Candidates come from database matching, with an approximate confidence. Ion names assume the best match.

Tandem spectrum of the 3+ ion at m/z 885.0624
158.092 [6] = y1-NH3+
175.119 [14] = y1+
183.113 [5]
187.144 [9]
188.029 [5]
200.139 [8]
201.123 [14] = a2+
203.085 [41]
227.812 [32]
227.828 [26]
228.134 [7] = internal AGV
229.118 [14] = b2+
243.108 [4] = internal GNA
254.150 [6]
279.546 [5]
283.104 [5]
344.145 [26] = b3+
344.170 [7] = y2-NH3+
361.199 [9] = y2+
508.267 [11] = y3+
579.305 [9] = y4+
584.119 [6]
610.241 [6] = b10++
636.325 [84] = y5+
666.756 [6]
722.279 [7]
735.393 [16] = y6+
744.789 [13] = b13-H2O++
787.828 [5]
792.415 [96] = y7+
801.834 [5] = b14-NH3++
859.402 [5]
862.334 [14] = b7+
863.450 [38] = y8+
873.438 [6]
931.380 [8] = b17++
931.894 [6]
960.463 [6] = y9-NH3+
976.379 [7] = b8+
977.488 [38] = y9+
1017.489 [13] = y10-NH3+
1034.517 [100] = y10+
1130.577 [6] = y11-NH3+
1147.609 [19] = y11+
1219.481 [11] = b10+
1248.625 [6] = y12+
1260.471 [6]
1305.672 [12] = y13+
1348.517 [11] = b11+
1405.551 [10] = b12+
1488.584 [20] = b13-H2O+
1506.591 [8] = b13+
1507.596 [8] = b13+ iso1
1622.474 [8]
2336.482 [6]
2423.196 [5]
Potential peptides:
1) LDDMSYHNNEEGTLGNAGVGAFWR | 99%
Formula: C114H165N33O39S | Share of listed intensity explained: 76% | Backbone bonds with an ion: 18 of 23 | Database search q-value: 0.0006

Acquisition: The proteins were cleaved with trypsin. Measured on Orbitrap Exploris 240.